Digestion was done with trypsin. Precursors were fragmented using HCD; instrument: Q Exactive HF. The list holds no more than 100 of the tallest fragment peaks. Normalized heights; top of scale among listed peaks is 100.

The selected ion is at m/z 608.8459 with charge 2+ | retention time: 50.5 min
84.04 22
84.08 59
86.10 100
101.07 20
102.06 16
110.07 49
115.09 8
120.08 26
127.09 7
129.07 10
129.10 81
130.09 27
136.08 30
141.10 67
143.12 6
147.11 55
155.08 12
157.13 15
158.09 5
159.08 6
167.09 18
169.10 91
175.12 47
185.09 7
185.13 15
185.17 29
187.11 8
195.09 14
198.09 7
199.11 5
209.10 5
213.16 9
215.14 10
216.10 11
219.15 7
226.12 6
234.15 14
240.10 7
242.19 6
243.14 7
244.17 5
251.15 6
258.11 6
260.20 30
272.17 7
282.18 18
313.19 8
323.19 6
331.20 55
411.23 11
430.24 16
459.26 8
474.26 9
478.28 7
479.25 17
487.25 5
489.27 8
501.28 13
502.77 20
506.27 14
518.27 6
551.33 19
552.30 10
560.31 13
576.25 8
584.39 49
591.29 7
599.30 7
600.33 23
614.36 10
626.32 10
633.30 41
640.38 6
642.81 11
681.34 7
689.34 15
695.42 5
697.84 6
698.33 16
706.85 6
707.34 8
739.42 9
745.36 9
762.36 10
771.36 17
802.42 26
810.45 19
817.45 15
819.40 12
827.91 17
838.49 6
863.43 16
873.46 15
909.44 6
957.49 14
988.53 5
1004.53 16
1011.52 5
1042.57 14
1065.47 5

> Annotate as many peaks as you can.
y_1 +K at 147.11, y_2 +L at 260.20, y_4 +ND at 489.27, y_5 +H at 626.32, y_6 +L at 739.42, y_7 +A at 810.45, y_8 2+ +H at 474.26, y_9 +G at 1004.53, y_9 2+ at 502.77, y_10 2+ +V at 552.30, b_2 +LV at 213.16, b_5 +GHA at 478.28, b_9 at 957.49, b_9 2+ at 479.25, y_1-H2O at 129.10, y_1-NH3 at 130.09, a_2 at 185.17, a_3 at 242.19, parent-NH3 2+ at 600.33, K-NH3 immonium at 84.08, L/I immonium at 86.10, H immonium at 110.07

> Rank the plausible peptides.
LVGHALHNDLK 99%

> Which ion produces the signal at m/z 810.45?
Peak m/z 810.45 -> y_7: the last 7 residues (ALHNDLK), charge 1+.

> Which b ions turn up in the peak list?
b2, b5 and b9.

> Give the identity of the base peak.
The ion L/I immonium accounts for m/z 86.10: the immonium ion of leucine or isoleucine.

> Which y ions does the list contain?
y1, y2, y4, y5, y6, y7, y8, y9 and y10.